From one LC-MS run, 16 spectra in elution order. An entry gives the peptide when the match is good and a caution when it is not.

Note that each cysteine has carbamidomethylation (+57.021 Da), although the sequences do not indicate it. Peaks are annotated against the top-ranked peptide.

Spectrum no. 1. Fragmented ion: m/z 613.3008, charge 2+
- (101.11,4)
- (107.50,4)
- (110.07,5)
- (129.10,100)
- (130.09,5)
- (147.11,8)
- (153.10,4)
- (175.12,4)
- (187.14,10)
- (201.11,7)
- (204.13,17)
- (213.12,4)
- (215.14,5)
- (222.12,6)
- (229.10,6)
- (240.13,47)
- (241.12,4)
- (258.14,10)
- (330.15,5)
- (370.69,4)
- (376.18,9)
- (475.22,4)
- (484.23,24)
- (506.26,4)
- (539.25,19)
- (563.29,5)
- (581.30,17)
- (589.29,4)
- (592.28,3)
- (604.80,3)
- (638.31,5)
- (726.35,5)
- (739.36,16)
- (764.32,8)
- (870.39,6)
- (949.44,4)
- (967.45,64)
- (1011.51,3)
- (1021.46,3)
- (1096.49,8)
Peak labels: [(101.11, "a1"), (129.10, "y1-H2O"), (130.09, "y1-NH3"), (147.11, "y1"), (201.11, "int. PM-CO"), (204.13, "y2"), (229.10, "int. PM"), (240.13, "b2-H2O"), (241.12, "b2-NH3"), (258.14, "b2"), (330.15, "int. PMT"), (376.18, "y4"), (475.22, "y9-H2O²⁺"), (484.23, "y9²⁺"), (539.25, "y5"), (592.28, "int. PMTVY"), (638.31, "y6"), (739.36, "y7"), (870.39, "y8"), (949.44, "y9-H2O"), (967.45, "y9"), (1021.46, "b9"), (1096.49, "y10")]
Best candidate: KEPMTVYGDGK selected as M+1 (high)
Modified residues: none
Matched intensity: 80%

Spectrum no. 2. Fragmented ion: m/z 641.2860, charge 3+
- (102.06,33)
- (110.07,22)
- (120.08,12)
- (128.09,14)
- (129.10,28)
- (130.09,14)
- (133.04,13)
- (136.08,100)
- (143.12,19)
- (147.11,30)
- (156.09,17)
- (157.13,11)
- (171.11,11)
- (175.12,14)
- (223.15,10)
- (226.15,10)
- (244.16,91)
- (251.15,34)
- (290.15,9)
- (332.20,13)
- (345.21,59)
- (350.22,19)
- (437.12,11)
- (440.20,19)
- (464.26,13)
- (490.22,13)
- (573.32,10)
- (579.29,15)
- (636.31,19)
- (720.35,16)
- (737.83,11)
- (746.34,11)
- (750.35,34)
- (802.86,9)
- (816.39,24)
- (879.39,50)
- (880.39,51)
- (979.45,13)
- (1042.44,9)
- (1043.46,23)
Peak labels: [(102.06, "immonium E"), (110.07, "immonium H"), (129.10, "y1-H2O"), (130.09, "y1-NH3"), (133.04, "immonium C(cam)"), (136.08, "immonium Y"), (147.11, "y1"), (223.15, "a2"), (226.15, "y2-H2O"), (244.16, "y2"), (251.15, "b2"), (290.15, "b5²⁺"), (332.20, "b3-H2O"), (345.21, "y3"), (350.22, "b3"), (437.12, "int. CM[+15.9949]E"), (440.20, "b8²⁺"), (464.26, "b4"), (573.32, "y5"), (579.29, "b5"), (636.31, "b6"), (720.35, "y6"), (750.35, "b7"), (816.39, "y7-CH4SO"), (879.39, "b8"), (880.39, "y7"), (979.45, "y8-CH4SO"), (1042.44, "b9"), (1043.46, "y8")]
Best candidate: HLVNN[+0.9840]GNEYCM[+15.9949]EVTPK (high)
Modified residues: deamidation on N5 and oxidation on M11
Matched intensity: 85%
From protein: UTP--glucose-1-phosphate uridylyltransferase (AXG93_267s1180, A0A176VMI2)

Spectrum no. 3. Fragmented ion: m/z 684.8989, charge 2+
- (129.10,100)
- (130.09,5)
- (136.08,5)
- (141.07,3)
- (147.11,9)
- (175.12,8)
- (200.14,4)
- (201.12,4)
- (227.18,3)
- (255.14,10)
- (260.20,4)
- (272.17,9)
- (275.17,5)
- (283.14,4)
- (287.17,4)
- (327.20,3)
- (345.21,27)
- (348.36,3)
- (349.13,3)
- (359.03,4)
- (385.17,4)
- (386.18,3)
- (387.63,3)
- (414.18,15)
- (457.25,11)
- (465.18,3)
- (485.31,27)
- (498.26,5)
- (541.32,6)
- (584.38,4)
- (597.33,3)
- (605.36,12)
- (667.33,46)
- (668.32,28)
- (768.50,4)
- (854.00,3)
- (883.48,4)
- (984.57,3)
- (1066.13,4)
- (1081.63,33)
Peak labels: [(129.10, "y1-H2O"), (130.09, "y1-NH3"), (141.07, "b2-H2O"), (147.11, "y1"), (200.14, "y2-H2O"), (201.12, "y2-NH3"), (275.17, "y3"), (287.17, "b3"), (385.17, "int. PSEA"), (485.31, "y5"), (498.26, "int. PSEAI"), (541.32, "y11²⁺"), (584.38, "y6"), (605.36, "y12²⁺"), (768.50, "y8"), (883.48, "b9"), (984.57, "y10"), (1081.63, "y11")]
Best candidate: SAKPSEAIVPLGAK selected as M+1 (high)
Modified residues: none
Matched intensity: 54%

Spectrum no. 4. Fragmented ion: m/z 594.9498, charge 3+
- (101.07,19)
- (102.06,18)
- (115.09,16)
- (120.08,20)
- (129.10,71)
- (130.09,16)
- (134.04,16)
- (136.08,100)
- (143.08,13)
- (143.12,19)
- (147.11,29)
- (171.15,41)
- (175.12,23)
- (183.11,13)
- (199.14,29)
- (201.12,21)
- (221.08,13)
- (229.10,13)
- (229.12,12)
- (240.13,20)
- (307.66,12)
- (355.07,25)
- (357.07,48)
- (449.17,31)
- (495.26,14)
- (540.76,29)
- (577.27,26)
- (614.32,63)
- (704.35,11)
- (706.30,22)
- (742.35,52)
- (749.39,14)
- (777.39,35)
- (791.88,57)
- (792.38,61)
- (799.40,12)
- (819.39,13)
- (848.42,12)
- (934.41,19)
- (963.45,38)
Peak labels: [(101.07, "immonium Q"), (102.06, "immonium E"), (120.08, "b2-NH3²⁺"), (134.04, "y1"), (136.08, "immonium Y"), (221.08, "y2"), (307.66, "b5²⁺"), (449.17, "y4"), (577.27, "y5"), (614.32, "b5"), (706.30, "y6"), (749.39, "a6"), (777.39, "b6"), (819.39, "y7"), (848.42, "b7"), (934.41, "y8"), (963.45, "b8")]
Best candidate: VRETQYADIEKPMSD selected as M+1 (high)
Modified residues: none
Matched intensity: 42%
From protein: Delta(24)-sterol reductase (AXG93_3544s1030, A0A176VRE0)

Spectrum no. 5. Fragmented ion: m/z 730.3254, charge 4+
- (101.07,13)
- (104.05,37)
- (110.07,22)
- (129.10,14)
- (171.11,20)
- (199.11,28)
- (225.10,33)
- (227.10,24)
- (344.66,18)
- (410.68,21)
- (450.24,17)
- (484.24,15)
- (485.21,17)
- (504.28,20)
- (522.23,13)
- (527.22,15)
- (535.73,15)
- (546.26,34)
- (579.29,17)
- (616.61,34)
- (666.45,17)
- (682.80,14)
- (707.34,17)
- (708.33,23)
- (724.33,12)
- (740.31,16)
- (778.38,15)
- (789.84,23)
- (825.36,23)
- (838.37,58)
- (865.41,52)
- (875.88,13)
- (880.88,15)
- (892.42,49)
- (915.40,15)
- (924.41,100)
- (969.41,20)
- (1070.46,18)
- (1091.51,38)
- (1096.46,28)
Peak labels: [(101.07, "immonium Q"), (104.05, "immonium M"), (110.07, "immonium H"), (129.10, "y1-H2O"), (171.11, "int. AV"), (199.11, "int. TP"), (225.10, "b2"), (410.68, "b8-H2O²⁺"), (484.24, "int. PTAVD"), (485.21, "b9²⁺"), (522.23, "b5"), (527.22, "b10-NH3²⁺"), (535.73, "b10²⁺"), (616.61, "y17³⁺"), (682.80, "y12²⁺"), (724.33, "b7"), (740.31, "y13²⁺"), (789.84, "y14²⁺"), (825.36, "y15²⁺"), (838.37, "b8"), (875.88, "y16²⁺"), (892.42, "y17-CH4SO²⁺"), (915.40, "y17-H2O²⁺"), (924.41, "y17²⁺"), (969.41, "b9"), (1070.46, "b10")]
Best candidate: HSPAETTNMTPTAVDGNTHQEEGFM[+15.9949]AK selected as M+1 (fairly high)
Modified residues: oxidation on M25
Matched intensity: 66%

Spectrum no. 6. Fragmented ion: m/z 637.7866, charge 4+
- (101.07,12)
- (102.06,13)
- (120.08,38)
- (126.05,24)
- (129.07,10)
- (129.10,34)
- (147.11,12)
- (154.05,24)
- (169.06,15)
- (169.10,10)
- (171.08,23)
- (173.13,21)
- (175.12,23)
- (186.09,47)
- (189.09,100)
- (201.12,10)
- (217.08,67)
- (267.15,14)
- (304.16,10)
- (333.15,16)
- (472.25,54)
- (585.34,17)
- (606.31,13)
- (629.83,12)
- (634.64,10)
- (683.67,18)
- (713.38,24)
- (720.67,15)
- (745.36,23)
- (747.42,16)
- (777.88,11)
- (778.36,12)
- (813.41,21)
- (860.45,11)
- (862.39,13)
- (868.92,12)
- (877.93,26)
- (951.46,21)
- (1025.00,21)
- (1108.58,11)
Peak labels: [(101.07, "immonium Q"), (102.06, "immonium E"), (120.08, "immonium F"), (169.10, "int. PA"), (175.12, "y1"), (186.09, "int. GQ"), (189.09, "a2"), (217.08, "b2"), (304.16, "y2"), (333.15, "int. GQF"), (472.25, "y4"), (585.34, "y5"), (713.38, "y6"), (777.88, "y13-H3PO4²⁺"), (813.41, "y14-H3PO4²⁺"), (862.39, "y14²⁺"), (877.93, "y15-H3PO4²⁺"), (951.46, "y16-H3PO4²⁺"), (1025.00, "y17-H3PO4²⁺")]
Best candidate: SEGQFFEAEKES[+79.9663]EEKQLPAER (fairly high)
Modified residues: phosphorylation on S12
Matched intensity: 62%
From protein: Large ribosomal subunit protein uL6 N-terminal domain-containing protein (AXG93_4421s1160, A0A176WI35)

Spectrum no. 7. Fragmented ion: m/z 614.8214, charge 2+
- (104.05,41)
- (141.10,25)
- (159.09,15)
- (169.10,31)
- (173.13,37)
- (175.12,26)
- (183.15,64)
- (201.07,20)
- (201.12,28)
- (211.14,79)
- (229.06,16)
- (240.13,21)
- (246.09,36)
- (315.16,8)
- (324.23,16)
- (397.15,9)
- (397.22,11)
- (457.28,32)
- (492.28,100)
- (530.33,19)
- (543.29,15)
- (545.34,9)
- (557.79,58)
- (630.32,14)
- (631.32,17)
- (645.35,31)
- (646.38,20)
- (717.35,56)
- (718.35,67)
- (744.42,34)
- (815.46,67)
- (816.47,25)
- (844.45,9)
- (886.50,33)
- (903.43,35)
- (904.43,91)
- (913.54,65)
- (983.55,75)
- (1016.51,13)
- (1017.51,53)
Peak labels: [(104.05, "immonium M"), (175.12, "y1"), (229.06, "b2-NH3"), (240.13, "int. PAA"), (246.09, "b2"), (397.15, "b4-NH3"), (492.28, "y9²⁺"), (530.33, "y4"), (645.35, "y5"), (744.42, "y6"), (815.46, "y7"), (886.50, "y8"), (983.55, "y9")]
Best candidate: MNPAAVDLIER (high)
Modified residues: none
Matched intensity: 36%
From protein: Mitogen-activated protein kinase (AXG93_4773s1190, A0A176WLN0)

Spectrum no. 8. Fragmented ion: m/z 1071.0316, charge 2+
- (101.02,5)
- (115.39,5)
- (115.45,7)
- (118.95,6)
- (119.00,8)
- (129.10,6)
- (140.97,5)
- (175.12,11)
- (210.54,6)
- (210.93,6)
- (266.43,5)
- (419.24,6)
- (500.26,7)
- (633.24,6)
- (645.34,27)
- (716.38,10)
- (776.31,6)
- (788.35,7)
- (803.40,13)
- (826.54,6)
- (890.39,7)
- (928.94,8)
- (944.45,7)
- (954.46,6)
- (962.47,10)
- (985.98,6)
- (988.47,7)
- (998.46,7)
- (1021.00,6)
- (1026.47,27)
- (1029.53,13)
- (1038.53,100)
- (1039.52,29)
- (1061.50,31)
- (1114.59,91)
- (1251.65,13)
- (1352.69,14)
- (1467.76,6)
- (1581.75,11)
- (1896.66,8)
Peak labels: [(175.12, "y1"), (419.24, "y3"), (500.26, "y9-H2O²⁺"), (645.34, "y5"), (716.38, "y6"), (788.35, "b7"), (803.40, "y7"), (928.94, "y16²⁺"), (962.47, "b9-CH4SO"), (1021.00, "y18²⁺"), (1026.47, "b9"), (1038.53, "precursor-CH4SO²⁺"), (1114.59, "y10"), (1251.65, "y11"), (1352.69, "y12"), (1581.75, "y14")]
Best candidate: VAIQM[+15.9949]NDTHPTLSAPELMR selected as M+1 (high)
Modified residues: oxidation on M5
Matched intensity: 64%
From protein: Alpha-1,4 glucan phosphorylase (AXG93_4145s1050, A0A176WM91)

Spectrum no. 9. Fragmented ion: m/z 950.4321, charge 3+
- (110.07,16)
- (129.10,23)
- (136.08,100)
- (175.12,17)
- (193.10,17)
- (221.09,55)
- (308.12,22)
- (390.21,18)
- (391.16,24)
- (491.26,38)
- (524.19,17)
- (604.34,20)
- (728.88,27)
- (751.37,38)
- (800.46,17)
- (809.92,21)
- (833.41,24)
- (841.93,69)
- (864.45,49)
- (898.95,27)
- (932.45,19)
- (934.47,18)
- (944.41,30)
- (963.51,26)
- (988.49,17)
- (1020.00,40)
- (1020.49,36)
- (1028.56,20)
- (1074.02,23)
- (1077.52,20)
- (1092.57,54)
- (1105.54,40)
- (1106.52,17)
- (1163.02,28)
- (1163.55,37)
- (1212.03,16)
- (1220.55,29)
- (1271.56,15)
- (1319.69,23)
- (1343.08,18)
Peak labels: [(110.07, "immonium H"), (136.08, "immonium Y"), (175.12, "y1"), (193.10, "a2"), (221.09, "b2"), (308.12, "b3"), (390.21, "y3"), (391.16, "b4-H2O"), (491.26, "y4"), (524.19, "b5"), (604.34, "y5"), (728.88, "y12²⁺"), (751.37, "y6"), (800.46, "y7-CH4SO"), (809.92, "y14-CH4SO²⁺"), (833.41, "y14-NH3²⁺"), (841.93, "y14²⁺"), (864.45, "y7"), (898.95, "y15²⁺"), (934.47, "y16²⁺"), (944.41, "precursor-NH3³⁺"), (963.51, "y8"), (1020.00, "y18²⁺"), (1028.56, "y9-CH4SO"), (1092.57, "y9"), (1105.54, "y20²⁺"), (1163.02, "y21²⁺"), (1212.03, "y22-NH3²⁺"), (1220.55, "y22²⁺"), (1319.69, "y11")]
Best candidate: YGSTDDGNGNANPEHNIEVLM[+15.9949]ITSQR selected as M+1 (high)
Modified residues: oxidation on M21
Matched intensity: 81%

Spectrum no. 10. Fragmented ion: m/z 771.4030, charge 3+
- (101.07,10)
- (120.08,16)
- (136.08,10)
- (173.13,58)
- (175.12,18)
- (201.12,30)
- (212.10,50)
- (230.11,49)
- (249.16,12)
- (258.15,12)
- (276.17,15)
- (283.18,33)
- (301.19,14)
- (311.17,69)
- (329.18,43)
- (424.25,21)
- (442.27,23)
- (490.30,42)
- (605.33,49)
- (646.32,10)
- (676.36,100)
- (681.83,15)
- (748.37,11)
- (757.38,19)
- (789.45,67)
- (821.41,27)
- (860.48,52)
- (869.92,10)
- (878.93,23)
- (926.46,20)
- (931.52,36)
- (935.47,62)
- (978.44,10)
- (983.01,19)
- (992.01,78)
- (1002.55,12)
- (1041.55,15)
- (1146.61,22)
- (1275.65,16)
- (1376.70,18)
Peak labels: [(101.07, "a2"), (173.13, "int. TV-CO"), (175.12, "y1"), (201.12, "int. TV"), (212.10, "b3-H2O"), (230.11, "b3"), (276.17, "y2"), (301.19, "a4"), (311.17, "b4-H2O"), (329.18, "b4"), (424.25, "b5-H2O"), (442.27, "b5"), (490.30, "y4"), (605.33, "y5"), (646.32, "b14-H2O²⁺"), (676.36, "y6"), (681.83, "b15-H2O²⁺"), (748.37, "y15-H2O²⁺"), (757.38, "y15²⁺"), (789.45, "y7"), (821.41, "y17²⁺"), (860.48, "y8"), (869.92, "y18-H2O²⁺"), (878.93, "y18²⁺"), (926.46, "y19-H2O²⁺"), (931.52, "y9"), (935.47, "y19²⁺"), (983.01, "y20-H2O²⁺"), (992.01, "y20²⁺"), (1002.55, "y10"), (1041.55, "y21²⁺"), (1146.61, "y12"), (1275.65, "y13"), (1376.70, "y14")]
Best candidate: GATVILDGAHTEGSAAALADTLTR selected as M+1 (high)
Modified residues: none
Matched intensity: 92%

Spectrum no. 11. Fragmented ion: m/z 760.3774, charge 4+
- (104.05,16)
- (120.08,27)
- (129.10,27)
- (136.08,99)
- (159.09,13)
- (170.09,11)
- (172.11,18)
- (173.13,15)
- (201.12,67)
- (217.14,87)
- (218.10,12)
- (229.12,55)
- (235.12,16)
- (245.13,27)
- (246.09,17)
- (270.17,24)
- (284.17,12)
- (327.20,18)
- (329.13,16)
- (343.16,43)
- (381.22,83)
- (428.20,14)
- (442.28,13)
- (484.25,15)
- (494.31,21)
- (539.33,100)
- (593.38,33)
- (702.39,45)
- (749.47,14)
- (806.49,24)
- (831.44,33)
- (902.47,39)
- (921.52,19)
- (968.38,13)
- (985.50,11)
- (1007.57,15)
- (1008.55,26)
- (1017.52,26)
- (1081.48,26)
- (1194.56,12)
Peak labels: [(104.05, "immonium M"), (129.10, "y1-H2O"), (136.08, "immonium Y"), (201.12, "a2"), (218.10, "int. NM-CO"), (229.12, "b2"), (235.12, "int. PH"), (246.09, "int. NM"), (284.17, "y2"), (343.16, "b3"), (381.22, "y3"), (494.31, "y4"), (593.38, "y5"), (749.47, "y7"), (806.49, "y8"), (921.52, "y9"), (1008.55, "y10")]
Best candidate: VENMTVLGEDVHVSDEIYSN[+0.9840]GGVVLPHK (medium) / VENMTVLGEDVHVSDEIYSNGGVVLPHK selected as M+1 (very low)
From protein: mannose-1-phosphate guanylyltransferase (AXG93_4893s1040, A0A176WHS8)

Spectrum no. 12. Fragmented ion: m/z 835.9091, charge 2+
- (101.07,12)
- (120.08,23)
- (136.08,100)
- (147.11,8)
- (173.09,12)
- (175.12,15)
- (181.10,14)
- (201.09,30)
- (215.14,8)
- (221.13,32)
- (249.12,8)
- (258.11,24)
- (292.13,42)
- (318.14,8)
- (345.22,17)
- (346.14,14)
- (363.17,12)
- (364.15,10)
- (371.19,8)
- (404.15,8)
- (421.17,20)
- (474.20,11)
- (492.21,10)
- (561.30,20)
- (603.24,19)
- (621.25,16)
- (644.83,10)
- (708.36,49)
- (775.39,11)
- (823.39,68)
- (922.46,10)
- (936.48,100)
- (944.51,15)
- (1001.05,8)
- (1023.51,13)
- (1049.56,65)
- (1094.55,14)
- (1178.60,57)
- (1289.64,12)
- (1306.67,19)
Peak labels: [(101.07, "immonium Q"), (120.08, "immonium F"), (136.08, "immonium Y"), (173.09, "a2"), (175.12, "y1"), (201.09, "b2"), (258.11, "int. QE"), (292.13, "int. YQ"), (345.22, "y3"), (346.14, "b3-H2O"), (363.17, "int. AYQ"), (364.15, "b3"), (371.19, "int. QEI"), (421.17, "int. YQE"), (474.20, "b4-H2O"), (492.21, "b4"), (561.30, "y5"), (603.24, "b5-H2O"), (621.25, "b5"), (644.83, "y11-H2O²⁺"), (708.36, "y6"), (823.39, "y7"), (936.48, "y8"), (1049.56, "y9"), (1178.60, "y10"), (1289.64, "y11-NH3"), (1306.67, "y11")]
Best candidate: EAYQEILDFSEGLR selected as M+1 (high)
Modified residues: none
Matched intensity: 83%

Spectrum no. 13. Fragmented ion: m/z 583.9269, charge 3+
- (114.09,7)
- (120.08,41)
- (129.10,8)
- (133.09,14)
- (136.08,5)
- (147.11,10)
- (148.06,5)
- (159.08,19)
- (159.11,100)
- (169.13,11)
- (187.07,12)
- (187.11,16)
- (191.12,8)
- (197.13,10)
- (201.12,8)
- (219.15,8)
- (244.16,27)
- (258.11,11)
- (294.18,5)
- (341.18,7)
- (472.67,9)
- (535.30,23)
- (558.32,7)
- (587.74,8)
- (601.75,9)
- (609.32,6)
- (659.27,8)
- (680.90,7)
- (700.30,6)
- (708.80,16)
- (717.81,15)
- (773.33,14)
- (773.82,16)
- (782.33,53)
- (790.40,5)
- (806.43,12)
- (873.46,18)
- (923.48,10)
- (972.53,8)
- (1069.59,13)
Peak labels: [(120.08, "immonium F"), (148.06, "y1"), (159.11, "a2"), (187.11, "b2"), (601.75, "y9²⁺"), (659.27, "y10²⁺"), (708.80, "y11²⁺"), (773.33, "y12-H2O²⁺"), (773.82, "y12-NH3²⁺"), (782.33, "y12²⁺"), (806.43, "y6")]
Best candidate: SVFVDNEDFLRELE plus a calcium ion in place of two protons (+37.947 Da), site not determined (low)

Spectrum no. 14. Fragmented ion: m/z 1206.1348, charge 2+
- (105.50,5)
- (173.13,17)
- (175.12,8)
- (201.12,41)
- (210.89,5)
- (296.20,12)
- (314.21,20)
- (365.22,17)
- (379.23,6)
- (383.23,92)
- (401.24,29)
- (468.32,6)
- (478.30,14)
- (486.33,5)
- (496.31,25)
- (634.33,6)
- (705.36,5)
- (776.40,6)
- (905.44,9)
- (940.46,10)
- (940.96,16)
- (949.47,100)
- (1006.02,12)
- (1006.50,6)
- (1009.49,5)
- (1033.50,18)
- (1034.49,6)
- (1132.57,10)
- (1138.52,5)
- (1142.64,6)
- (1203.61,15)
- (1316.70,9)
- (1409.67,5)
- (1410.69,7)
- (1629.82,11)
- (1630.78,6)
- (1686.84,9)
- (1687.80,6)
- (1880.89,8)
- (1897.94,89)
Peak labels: [(173.13, "a2"), (175.12, "y1"), (201.12, "b2"), (296.20, "b3-H2O"), (314.21, "b3"), (383.23, "b4-H2O"), (401.24, "b4"), (496.31, "b5-H2O"), (634.33, "y5"), (705.36, "y6"), (776.40, "y7"), (905.44, "y8"), (940.46, "y18-H2O²⁺"), (940.96, "y18-NH3²⁺"), (949.47, "y18²⁺"), (1006.02, "y19²⁺"), (1033.50, "y9"), (1132.57, "y10"), (1203.61, "y11"), (1316.70, "y12"), (1629.82, "y15"), (1686.84, "y16"), (1880.89, "y18-NH3"), (1897.94, "y18")]
Best candidate: TVISIPNGPSELAVQEAAW[+31.9898]GLAR (fairly high)
Modified residues: dioxidation on W19
Matched intensity: 84%
From protein: Fructose-bisphosphate aldolase (AXG93_4542s1060, A0A176W271)

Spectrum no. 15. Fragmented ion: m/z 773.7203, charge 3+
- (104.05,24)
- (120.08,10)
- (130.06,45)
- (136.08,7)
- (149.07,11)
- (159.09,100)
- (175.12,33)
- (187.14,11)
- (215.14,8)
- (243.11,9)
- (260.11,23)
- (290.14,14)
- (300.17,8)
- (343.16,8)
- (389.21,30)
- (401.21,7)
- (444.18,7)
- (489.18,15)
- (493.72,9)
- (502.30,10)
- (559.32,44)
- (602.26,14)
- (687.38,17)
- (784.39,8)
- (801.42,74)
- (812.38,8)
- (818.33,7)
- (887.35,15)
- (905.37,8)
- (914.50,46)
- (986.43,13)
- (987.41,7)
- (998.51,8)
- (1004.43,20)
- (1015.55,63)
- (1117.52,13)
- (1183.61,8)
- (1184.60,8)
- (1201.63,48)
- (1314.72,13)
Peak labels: [(104.05, "immonium M"), (159.09, "immonium W"), (175.12, "y1"), (187.14, "int. IT-CO"), (215.14, "int. IT"), (243.11, "int. QN"), (260.11, "b2"), (290.14, "y2"), (300.17, "int. LW"), (343.16, "int. NDI"), (389.21, "y3"), (401.21, "y7²⁺"), (489.18, "b4"), (502.30, "y4"), (559.32, "y5"), (602.26, "b5"), (687.38, "y6"), (784.39, "y7-NH3"), (801.42, "y7"), (818.33, "b7"), (887.35, "b8-H2O"), (905.37, "b8"), (914.50, "y8"), (986.43, "b9-H2O"), (987.41, "b9-NH3"), (1004.43, "b9"), (1015.55, "y9"), (1117.52, "b10"), (1184.60, "y10-NH3"), (1201.63, "y10"), (1314.72, "y11")]
Best candidate: MQNDITDSVLWTINQGIVDR selected as M+1 (high)
Modified residues: none
Matched intensity: 87%

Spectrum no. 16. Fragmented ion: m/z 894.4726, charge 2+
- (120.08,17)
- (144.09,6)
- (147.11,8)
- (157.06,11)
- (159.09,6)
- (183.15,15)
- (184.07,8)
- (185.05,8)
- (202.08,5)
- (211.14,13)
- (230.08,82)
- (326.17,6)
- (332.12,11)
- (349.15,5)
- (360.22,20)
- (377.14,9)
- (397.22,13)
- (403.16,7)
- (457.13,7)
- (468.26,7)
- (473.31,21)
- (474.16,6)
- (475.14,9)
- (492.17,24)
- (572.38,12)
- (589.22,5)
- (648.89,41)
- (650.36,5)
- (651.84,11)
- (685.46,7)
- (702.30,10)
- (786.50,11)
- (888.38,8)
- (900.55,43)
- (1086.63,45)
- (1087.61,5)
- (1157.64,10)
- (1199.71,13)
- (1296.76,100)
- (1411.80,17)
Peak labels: [(120.08, "immonium F"), (147.11, "y1"), (159.09, "immonium W"), (183.15, "int. PL-CO"), (202.08, "a2"), (211.14, "int. PL"), (230.08, "b2"), (326.17, "int. DPL"), (349.15, "a3"), (360.22, "y4"), (377.14, "b3"), (397.22, "int. PLW"), (473.31, "y5"), (474.16, "b4-H2O"), (475.14, "b4-NH3"), (492.17, "b4"), (572.38, "y6"), (589.22, "b5"), (648.89, "y12²⁺"), (685.46, "y7"), (702.30, "b6"), (786.50, "y8"), (888.38, "b7"), (900.55, "y9"), (1086.63, "y10"), (1199.71, "y11"), (1296.76, "y12")]
Best candidate: NN[+0.9840]FDPLWNTLVLGGVK (low) / N[+0.9840]NFDPLWNTLVLGGVK (low)

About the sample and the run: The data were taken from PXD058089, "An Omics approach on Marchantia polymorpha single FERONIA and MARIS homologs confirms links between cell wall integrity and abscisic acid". In terms of species, the sample is from Marchantia polymorpha. Thalli with rhizoids ground, urea/DTT extraction, chloroform-methanol precipitation, trypsin digest; pooled library SCX StageTip fractionation; EASY-nLC 1200 C18 nanoLC, Q Exactive Plus, data-dependent Top15 HCD. The sample: run type: fraction series; material: thallus with rhizoids; pooled conditions: Tak-1, Tak-2, Mpfer-1, Mpmri-1; extract: strong cation exchange fractionation; fraction: SCX fraction 7. Digestion: trypsin. The measurements used Q Exactive Plus as the mass spectrometer and HCD for fragmentation.